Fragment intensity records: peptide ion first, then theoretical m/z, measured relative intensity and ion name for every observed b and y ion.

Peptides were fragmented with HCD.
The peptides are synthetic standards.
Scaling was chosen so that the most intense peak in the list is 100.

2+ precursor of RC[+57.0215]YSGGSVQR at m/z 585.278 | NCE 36
175.119[100%] (y1)
303.178[5%] (y2)
480.202[3%] (b3)
507.227[4%] (y9++)
603.321[13%] (y6)
681.277[18%] (b6)
690.353[29%] (y7)
768.309[54%] (b7)
853.416[40%] (y8)
867.378[47%] (b8)
995.436[31%] (b9)
1013.447[66%] (y9)

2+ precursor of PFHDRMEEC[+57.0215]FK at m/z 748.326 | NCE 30
147.113[38%] (y1)
245.128[6%] (b2)
294.181[59%] (y2)
382.187[13%] (b3)
454.212[52%] (y3)
457.203[8%] (b7++)
497.214[29%] (b4)
521.724[19%] (b8++)
583.254[32%] (y4)
601.740[97%] (b9++)
626.266[100%] (y9++)
653.315[6%] (b5)
675.274[33%] (b10++)
699.800[50%] (y10++)
784.356[6%] (b6)
843.338[7%] (y6)
913.398[40%] (b7)
999.439[39%] (y7)
1042.441[56%] (b8)
1114.466[23%] (y8)
1202.472[38%] (b9)
1251.525[31%] (y9)
1349.540[25%] (b10)
1398.593[5%] (y10)

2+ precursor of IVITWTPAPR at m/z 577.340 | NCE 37
175.119[15%] (y1)
213.160[77%] (b2)
272.172[11%] (y2)
326.244[5%] (b3)
343.209[3%] (y3)
427.292[3%] (b4)
440.262[75%] (y4)
541.309[45%] (y5)
727.389[64%] (y6)
828.436[100%] (y7)
941.520[98%] (y8)
1040.589[11%] (y9)

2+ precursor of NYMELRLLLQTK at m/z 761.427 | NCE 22
147.113[29%] (y1)
248.160[100%] (y2)
278.114[27%] (b2)
376.219[59%] (y3)
409.154[10%] (b3)
489.303[66%] (y4)
492.832[17%] (y8++)
538.197[16%] (b4)
602.387[19%] (y5)
622.873[45%] (y10++)
637.850[13%] (b10++)
688.374[31%] (b11++)
715.471[13%] (y6)
807.382[15%] (b6)
871.572[16%] (y7)
920.466[20%] (b7)
984.656[12%] (y8)
1033.550[39%] (b8)
1146.634[76%] (b9)
1244.740[19%] (y10)
1274.693[73%] (b10)
1375.740[39%] (b11)

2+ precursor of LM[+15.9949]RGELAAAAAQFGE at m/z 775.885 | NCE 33
148.060[27%] (y1)
205.082[39%] (y2)
261.127[1%] (b2)
352.150[42%] (y3)
394.210[11%] (b7++)
417.228[3%] (b3)
429.729[59%] (b8++)
465.247[100%] (b9++)
474.249[1%] (b4)
480.209[7%] (y4)
500.766[48%] (b10++)
536.284[8%] (b11++)
551.246[2%] (y5)
600.314[1%] (b12++)
603.292[7%] (b5)
622.283[1%] (y6)
673.848[4%] (b13++)
693.320[1%] (y7)
716.376[6%] (b6)
764.357[1%] (y8)
787.413[11%] (b7)
858.450[19%] (b8)
929.487[23%] (b9)
1000.524[19%] (b10)
1071.562[21%] (b11)
1199.620[19%] (b12)
1290.644[1%] (y13)
1346.688[1%] (b13)

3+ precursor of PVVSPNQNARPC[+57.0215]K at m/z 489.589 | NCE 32
147.113[3%] (y1)
197.128[36%] (b2)
296.197[7%] (b3)
307.143[2%] (y2)
316.171[1%] (y5++)
373.192[1%] (y6++)
383.229[8%] (b4)
404.196[11%] (y3)
437.222[2%] (y7++)
480.282[1%] (b5)
494.243[9%] (y8++)
542.769[100%] (y9++)
560.297[5%] (y4)
586.285[55%] (y10++)
594.325[3%] (b6)
631.334[9%] (y5)
635.820[28%] (y11++)
660.828[1%] (b12++)
685.354[9%] (y12++)
722.383[3%] (b7)
745.377[15%] (y6)
873.436[10%] (y7)
987.479[8%] (y8)
1084.532[9%] (y9)
1171.564[3%] (y10)

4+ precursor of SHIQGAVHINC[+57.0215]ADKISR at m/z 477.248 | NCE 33
175.119[22%] (y1)
225.098[100%] (b2)
252.169[7%] (y4++)
262.151[26%] (y2)
309.682[2%] (y5++)
338.182[25%] (b3)
347.188[1%] (b7++)
375.235[50%] (y3)
405.208[29%] (y10+++)
415.717[11%] (b8++)
425.216[8%] (y7++)
438.231[4%] (y11+++)
461.910[2%] (y12+++)
466.241[5%] (b4)
472.259[6%] (b9++)
480.917[3%] (y13+++)
482.237[19%] (y8++)
503.330[31%] (y4)
523.262[11%] (b5)
529.281[15%] (b10++)
538.779[32%] (y9++)
561.298[2%] (y15+++)
594.299[21%] (b6)
607.309[40%] (y10++)
609.296[8%] (b11++)
618.357[25%] (y5)
656.843[8%] (y11++)
689.394[13%] (y6)
693.368[19%] (b7)
702.328[5%] (b13++)
720.872[27%] (y13++)
784.902[6%] (y14++)
849.425[15%] (y7)
963.468[34%] (y8)
1076.552[14%] (y9)
1213.611[2%] (y10)

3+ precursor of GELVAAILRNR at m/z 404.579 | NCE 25
175.119[1%] (y1)
187.071[16%] (b2)
289.162[1%] (y2)
300.155[6%] (b3)
336.219[1%] (y5++)
371.738[5%] (y6++)
407.256[50%] (y7++)
456.791[62%] (y8++)
513.333[100%] (y9++)
558.347[1%] (y4)
813.505[1%] (y7)

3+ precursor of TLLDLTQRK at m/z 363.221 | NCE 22
147.113[1%] (y1)
215.139[8%] (b2)
216.140[1%] (y3++)
266.664[1%] (y4++)
303.214[1%] (y2)
323.206[12%] (y5++)
328.223[1%] (b3)
380.719[14%] (y6++)
431.272[3%] (y3)
437.261[100%] (y7++)
443.250[1%] (b4)
493.803[21%] (y8++)
532.320[8%] (y4)
556.334[1%] (b5)
645.404[6%] (y5)
760.431[7%] (y6)
873.515[1%] (y7)

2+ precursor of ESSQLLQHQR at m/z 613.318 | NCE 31
175.119[30%] (y1)
217.082[3%] (b2)
303.178[36%] (y2)
397.735[11%] (y6++)
432.173[5%] (b4)
440.236[50%] (y3)
461.764[5%] (y7++)
505.281[24%] (y8++)
545.257[4%] (b5)
548.797[24%] (y9++)
568.295[82%] (y4)
681.379[100%] (y5)
794.463[59%] (y6)
922.522[21%] (y7)
1009.554[18%] (y8)

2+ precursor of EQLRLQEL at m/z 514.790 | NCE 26
132.102[87%] (y1)
258.108[48%] (b2)
261.145[35%] (y2)
371.193[36%] (b3)
384.722[11%] (b6++)
389.203[10%] (y3)
449.243[22%] (b7++)
502.287[8%] (y4)
527.294[30%] (b4)
640.378[45%] (b5)
658.388[50%] (y5)
768.436[86%] (b6)
771.472[100%] (y6)
897.479[53%] (b7)
899.531[5%] (y7)

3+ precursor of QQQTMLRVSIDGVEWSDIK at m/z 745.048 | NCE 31
147.113[23%] (y1)
257.124[15%] (b2)
260.197[45%] (y2)
375.224[3%] (y3)
462.256[12%] (y4)
648.335[100%] (y5)
752.394[16%] (y13++)
777.378[27%] (y6)
808.936[17%] (y14++)
874.456[22%] (y15++)
886.456[31%] (b7)
924.980[32%] (y16++)
929.959[9%] (b16++)
933.468[26%] (y8)
989.009[35%] (y17++)
1048.495[19%] (y9)
1161.579[5%] (y10)
1248.611[8%] (y11)

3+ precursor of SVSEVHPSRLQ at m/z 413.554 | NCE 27
147.076[2%] (y1)
187.108[14%] (b2)
260.160[1%] (y2)
300.677[4%] (y5++)
369.206[26%] (y6++)
403.182[1%] (b4)
416.262[1%] (y3)
418.741[9%] (y7++)
483.262[3%] (y8++)
503.294[3%] (y4)
526.778[100%] (y9++)
576.312[5%] (y10++)
600.346[86%] (y5)
737.405[15%] (y6)
836.474[3%] (y7)